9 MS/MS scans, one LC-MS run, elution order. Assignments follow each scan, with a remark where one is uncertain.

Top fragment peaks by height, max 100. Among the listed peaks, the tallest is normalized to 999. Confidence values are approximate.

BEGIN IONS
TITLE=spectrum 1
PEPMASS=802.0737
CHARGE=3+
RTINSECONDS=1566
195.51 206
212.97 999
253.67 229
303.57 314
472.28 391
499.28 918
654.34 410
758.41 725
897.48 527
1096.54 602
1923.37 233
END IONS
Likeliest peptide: KTGSPGGPGVGGGSPGGGAAGGGGGLPPSAK isolated at M+1 (about even, 60%)
Assignments:
| m/z | ion |
|---|---|
| 499.28 | y5 |
| 654.34 | y17(2+) |
| 897.48 | y11 |
| 1096.54 | b14 |

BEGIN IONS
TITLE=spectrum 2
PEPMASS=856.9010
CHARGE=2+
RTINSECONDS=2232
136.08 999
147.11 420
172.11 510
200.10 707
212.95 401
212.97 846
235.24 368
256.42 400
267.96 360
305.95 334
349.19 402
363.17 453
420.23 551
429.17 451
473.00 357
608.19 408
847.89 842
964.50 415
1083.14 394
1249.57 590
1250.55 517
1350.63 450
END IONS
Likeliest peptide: QAYTGN(+0.98)NSSQIQAAMK (less likely, 35%); QAYTGNN(+0.98)SSQIQAAMK (less likely, 30%); QAYTGNNSSQIQ(+0.98)AAMK (less likely, 10%); QAYTGNNSSQ(+0.98)IQAAMK (less likely, 10%)
The doubt is over which residue is modified.
Assignments, taking the likeliest candidate:
| m/z | ion |
|---|---|
| 136.08 | imm Y |
| 147.11 | y1 |
| 172.11 | a2 |
| 200.10 | b2 |
| 349.19 | y3 |
| 363.17 | b3 |
| 420.23 | y4 |
| 847.89 | precursor-H2O(2+) |
| 1350.63 | y13 |

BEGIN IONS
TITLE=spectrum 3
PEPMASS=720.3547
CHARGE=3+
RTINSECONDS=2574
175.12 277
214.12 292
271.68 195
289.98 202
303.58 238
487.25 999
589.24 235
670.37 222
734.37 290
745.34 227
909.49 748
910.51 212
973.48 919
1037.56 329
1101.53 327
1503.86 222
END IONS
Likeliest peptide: SNC(+71.04)NVGVVNVGAPAAGM(+15.99)NAAVR isolated at M+1 (highly likely, 90%)
Residues the ladder does not order: S1-V5, G6-V7, V8-V10, G11-A12, P13-A15, G16-V21
Assignments:
| m/z | ion |
|---|---|
| 175.12 | y1 |
| 214.12 | internal NV |
| 487.25 | y10(2+) |
| 589.24 | b5 |
| 734.37 | y7 |
| 745.34 | b7 |
| 909.49 | y10-CH4SO |
| 973.48 | y10 |
| 1101.53 | y12 |

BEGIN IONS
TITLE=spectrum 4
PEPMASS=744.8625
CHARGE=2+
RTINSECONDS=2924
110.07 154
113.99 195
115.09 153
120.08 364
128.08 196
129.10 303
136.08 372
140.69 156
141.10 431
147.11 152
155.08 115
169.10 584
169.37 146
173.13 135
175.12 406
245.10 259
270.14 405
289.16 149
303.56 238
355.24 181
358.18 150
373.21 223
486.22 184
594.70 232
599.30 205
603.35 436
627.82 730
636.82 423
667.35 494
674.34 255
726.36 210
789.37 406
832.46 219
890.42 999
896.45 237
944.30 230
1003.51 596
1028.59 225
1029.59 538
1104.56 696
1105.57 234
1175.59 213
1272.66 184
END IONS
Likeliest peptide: TDPATLTDE(+14.02)EINR (about even, 45%); TDPATLTDEE(+14.02)INR (about even, 45%)
The doubt is over which residue is modified.
Assignments, taking the likeliest candidate:
| m/z | ion |
|---|---|
| 141.10 | internal PA-CO |
| 169.10 | internal PA |
| 175.12 | y1 |
| 270.14 | internal PAT |
| 289.16 | y2 |
| 486.22 | b5 |
| 599.30 | b6 |
| 627.82 | y11-H2O(2+) |
| 636.82 | y11(2+) |
| 674.34 | y5 |
| 789.37 | y6 |
| 890.42 | y7 |
| 1003.51 | y8 |
| 1104.56 | y9 |
| 1175.59 | y10 |
| 1272.66 | y11 |

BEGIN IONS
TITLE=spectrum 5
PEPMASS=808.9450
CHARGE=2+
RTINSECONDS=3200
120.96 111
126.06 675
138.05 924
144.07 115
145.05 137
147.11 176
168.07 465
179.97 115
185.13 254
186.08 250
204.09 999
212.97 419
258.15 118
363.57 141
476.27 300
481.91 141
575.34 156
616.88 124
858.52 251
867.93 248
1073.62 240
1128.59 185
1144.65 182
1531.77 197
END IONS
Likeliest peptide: IASSNANTGLIVSLEK (highly likely, 90%)
Residues the ladder does not order: I1-A2, S3-N5, N7-T8, G9-I11, S13-E15
Assignments:
| m/z | ion |
|---|---|
| 147.11 | y1 |
| 185.13 | b2 |
| 258.15 | y2-H2O |
| 476.27 | y4 |
| 575.34 | y5 |
| 858.52 | y8 |
| 1073.62 | y10 |
| 1144.65 | y11 |

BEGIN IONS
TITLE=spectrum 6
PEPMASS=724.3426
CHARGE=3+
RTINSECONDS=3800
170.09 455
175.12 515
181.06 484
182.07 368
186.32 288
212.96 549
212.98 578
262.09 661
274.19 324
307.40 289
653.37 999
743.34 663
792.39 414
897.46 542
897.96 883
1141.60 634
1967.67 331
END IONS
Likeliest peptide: NM(+15.99)DPLNDNVATLLHQSTDR isolated at M+1 (highly likely, 90%)
Residues the ladder does not order: N1-M2, P4-L5, N6-V9, A10-L13, H14-D18
Assignments:
| m/z | ion |
|---|---|
| 175.12 | y1 |
| 262.09 | b2 |
| 743.34 | y6 |
| 792.39 | y14(2+) |
| 897.46 | y16(2+) |
| 897.96 | y16(2+) iso1 |
| 1141.60 | y10 |

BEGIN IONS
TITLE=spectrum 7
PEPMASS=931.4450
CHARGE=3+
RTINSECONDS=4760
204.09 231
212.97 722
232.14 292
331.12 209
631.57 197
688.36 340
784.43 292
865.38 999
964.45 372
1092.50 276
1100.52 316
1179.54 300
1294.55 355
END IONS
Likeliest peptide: LVTDQNISDNWVIDSGAVSDW(+31.99)NVGR (less likely, 35%)
Assignments:
| m/z | ion |
|---|---|
| 232.14 | y2 |
| 331.12 | internal DSGA |
| 784.43 | b7 |
| 865.38 | y7 |
| 964.45 | y8 |
| 1092.50 | y10 |
| 1100.52 | b10 |
| 1179.54 | y11 |
| 1294.55 | y12 |

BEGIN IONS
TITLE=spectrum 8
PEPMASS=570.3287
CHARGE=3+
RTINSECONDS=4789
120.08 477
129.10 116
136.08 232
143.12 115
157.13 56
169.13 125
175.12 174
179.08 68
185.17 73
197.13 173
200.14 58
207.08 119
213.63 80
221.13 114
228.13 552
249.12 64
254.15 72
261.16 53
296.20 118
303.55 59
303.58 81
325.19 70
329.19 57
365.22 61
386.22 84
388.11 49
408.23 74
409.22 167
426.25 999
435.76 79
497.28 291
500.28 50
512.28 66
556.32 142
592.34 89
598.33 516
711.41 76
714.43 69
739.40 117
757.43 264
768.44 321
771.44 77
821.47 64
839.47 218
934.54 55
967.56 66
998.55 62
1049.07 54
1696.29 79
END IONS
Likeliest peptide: (+27.99)-AKPVVSFIAGLTAPPGR (more likely than not, 80%); AK(+27.99)PVVSFIAGLTAPPGR (less likely, 5%)
The doubt is over which residue is modified.
Assignments, taking the likeliest candidate:
| m/z | ion |
|---|---|
| 120.08 | imm F |
| 169.13 | internal PV-CO |
| 175.12 | y1 |
| 197.13 | internal PV |
| 200.14 | a2 |
| 213.63 | y4(2+) |
| 228.13 | b2 |
| 261.16 | internal FI |
| 296.20 | internal PVV |
| 325.19 | b3 |
| 329.19 | y3 |
| 408.23 | y4-H2O |
| 409.22 | y4-NH3 |
| 426.25 | y4 |
| 435.76 | b8(2+) |
| 497.28 | y5 |
| 592.34 | b6-H2O |
| 598.33 | y6 |
| 711.41 | y7 |
| 757.43 | b7 |
| 768.44 | y8 |
| 821.47 | y9-H2O |
| 839.47 | y9 |
| 934.54 | y10-H2O |

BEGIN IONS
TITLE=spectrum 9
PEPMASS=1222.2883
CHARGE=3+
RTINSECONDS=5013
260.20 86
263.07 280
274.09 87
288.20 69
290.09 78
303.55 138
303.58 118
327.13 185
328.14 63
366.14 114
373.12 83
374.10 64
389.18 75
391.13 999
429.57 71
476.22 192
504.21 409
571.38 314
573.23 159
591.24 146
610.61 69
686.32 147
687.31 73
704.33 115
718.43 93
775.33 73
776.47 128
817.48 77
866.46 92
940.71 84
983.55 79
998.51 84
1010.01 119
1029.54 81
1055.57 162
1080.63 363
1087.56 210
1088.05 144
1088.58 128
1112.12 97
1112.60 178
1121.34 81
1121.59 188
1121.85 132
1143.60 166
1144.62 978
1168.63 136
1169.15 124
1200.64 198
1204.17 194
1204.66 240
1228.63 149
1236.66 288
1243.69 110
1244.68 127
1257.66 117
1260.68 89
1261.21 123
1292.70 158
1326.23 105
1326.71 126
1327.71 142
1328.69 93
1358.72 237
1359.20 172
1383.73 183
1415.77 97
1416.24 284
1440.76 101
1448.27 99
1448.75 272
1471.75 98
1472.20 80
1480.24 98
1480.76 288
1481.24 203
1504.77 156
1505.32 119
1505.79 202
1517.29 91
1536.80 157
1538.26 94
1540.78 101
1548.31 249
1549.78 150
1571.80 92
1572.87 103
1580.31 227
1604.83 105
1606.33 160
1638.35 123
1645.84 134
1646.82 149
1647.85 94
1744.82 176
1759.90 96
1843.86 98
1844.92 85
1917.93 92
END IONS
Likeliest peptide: IFQIHTSRMTLADDVTLDDLIMAKDDLSGADIK isolated at M+3 (about even, 40%)
Assignments:
| m/z | ion |
|---|---|
| 260.20 | y2 |
| 983.55 | b8 |
| 1029.54 | b18(2+) |
| 1143.60 | b20(2+) |
| 1328.69 | b11 |
| 1358.72 | y13-H2O |
| 1471.75 | b26-NH3(2+) |
| 1480.24 | b26(2+) |
| 1536.80 | b27(2+) |
| 1571.80 | b28-NH3(2+) |
| 1580.31 | b28(2+) |
| 1604.83 | y15 |

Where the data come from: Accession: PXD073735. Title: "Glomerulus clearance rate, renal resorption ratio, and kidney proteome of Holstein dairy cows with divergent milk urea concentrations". The sample comes from Bos taurus. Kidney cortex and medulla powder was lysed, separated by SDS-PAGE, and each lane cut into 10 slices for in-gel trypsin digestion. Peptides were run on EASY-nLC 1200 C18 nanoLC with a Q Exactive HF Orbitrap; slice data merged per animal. Sample conditions: strain: German Holstein; material: kidney cortex and medulla; medium: total mixed ration, 15% crude protein. Protease used: trypsin. Run on Q Exactive HF.